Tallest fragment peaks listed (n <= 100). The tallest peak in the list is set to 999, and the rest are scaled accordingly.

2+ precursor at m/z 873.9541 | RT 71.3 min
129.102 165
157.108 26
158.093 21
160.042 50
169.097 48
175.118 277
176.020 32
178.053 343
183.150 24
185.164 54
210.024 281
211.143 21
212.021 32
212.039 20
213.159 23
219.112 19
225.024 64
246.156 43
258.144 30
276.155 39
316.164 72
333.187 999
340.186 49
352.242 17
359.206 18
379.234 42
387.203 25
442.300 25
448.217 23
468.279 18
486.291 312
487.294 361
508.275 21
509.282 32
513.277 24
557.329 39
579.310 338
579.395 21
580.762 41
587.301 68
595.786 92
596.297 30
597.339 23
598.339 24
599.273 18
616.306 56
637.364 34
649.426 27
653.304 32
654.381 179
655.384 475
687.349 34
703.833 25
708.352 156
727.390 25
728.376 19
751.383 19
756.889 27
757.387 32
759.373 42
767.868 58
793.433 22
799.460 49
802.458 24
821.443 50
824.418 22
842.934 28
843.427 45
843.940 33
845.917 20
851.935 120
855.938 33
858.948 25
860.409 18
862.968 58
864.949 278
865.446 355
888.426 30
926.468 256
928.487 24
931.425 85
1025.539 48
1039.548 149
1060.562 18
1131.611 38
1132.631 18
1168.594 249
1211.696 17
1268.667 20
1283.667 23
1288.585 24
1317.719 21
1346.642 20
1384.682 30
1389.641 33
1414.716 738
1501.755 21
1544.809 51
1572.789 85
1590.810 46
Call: VIKTDELPAAAPADSAR and a sodium ion in place of a proton (+21.982 Da), position not fixed by the fragments, 0.90
What each peak is: 333.19 y3; 1414.72 b14; 865.45 precursor-NH3²⁺; 579.31 b5; 864.95 precursor-H2O²⁺; 175.12 y1; 926.47 y10; 1168.59 y12; 708.35 b6; 1039.55 y11; 1572.79 b16; 316.16 y3-NH3; 767.87 y15²⁺; 616.31 y6; 185.16 a2; 821.44 b7; 340.19 int(ELP); 169.10 int(PA); 246.16 y2; 759.37 y15-NH3²⁺; 1131.61 b11; 687.35 y7; 1389.64 y14-NH3; 653.30 y13²⁺; 157.11 y1-H2O; 442.30 b4; 703.83 y14²⁺; 183.15 int(LP-CO); 1288.59 y13-NH3; 448.22 y4; 213.16 b2; 824.42 y16²⁺; 211.14 int(LP); 1501.76 b15; 158.09 y1-NH3; 751.38 b15²⁺; 599.27 y6-NH3; 1060.56 b10

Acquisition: The study covers Homo sapiens and Mus musculus. Proteins were proteolysed with trypsin. Instrument of acquisition: Q Exactive.